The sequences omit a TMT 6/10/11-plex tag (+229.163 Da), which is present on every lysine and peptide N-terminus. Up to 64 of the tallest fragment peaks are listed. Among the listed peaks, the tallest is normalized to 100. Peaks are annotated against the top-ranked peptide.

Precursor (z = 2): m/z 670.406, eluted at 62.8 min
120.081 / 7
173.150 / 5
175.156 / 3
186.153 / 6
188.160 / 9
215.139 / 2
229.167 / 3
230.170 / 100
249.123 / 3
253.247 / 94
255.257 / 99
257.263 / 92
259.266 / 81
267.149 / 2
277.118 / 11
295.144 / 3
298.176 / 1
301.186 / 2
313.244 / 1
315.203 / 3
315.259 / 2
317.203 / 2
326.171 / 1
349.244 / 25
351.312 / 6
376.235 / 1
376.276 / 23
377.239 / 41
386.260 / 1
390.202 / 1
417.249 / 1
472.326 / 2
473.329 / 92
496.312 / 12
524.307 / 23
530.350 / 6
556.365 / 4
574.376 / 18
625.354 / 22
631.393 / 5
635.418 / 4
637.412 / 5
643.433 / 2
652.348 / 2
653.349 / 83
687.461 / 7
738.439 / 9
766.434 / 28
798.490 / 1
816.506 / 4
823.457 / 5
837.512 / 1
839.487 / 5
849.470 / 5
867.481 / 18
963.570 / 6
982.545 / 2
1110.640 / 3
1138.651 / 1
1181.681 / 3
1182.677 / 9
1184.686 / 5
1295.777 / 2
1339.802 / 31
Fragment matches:
- y1 +K, 376.276
- y2 +P, 473.329
- y3 +T, 574.376
- y4 +I, 687.461
- y5 +E, 816.506
- y6 +F, 963.570
- b1 +F, 377.239
- b2 +F, 524.307
- b3 +E, 653.349
- b4 +I, 766.434
- b5 +T, 867.481
- y3-H2O, 556.365
- y5-H2O, 798.490
- b5-H2O, 849.470
- a1, 349.244
- a2, 496.312
- a3, 625.354
- a4, 738.439
- a5, 839.487
- precursor, 1339.802
- int FEI, 390.202
- immonium F, 120.081
- intact tag, 230.170
Top hit: FFEITPK (prob. 0.99)
Chemical formula: C60[13C]8H104N10[15N]2O15 | Monoisotopic mass: 1338.7953 Da | Bond coverage: 6 of 6 | Neutral mass: 1338.797 Da

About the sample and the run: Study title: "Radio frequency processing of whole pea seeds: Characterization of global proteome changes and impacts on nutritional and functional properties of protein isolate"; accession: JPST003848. Origin (species): Lathyrus oleraceus subsp. oleraceus. Recorded for this sample: material: seed protein isolate. Cleavage enzyme: trypsin. Spectrometer: Q Exactive.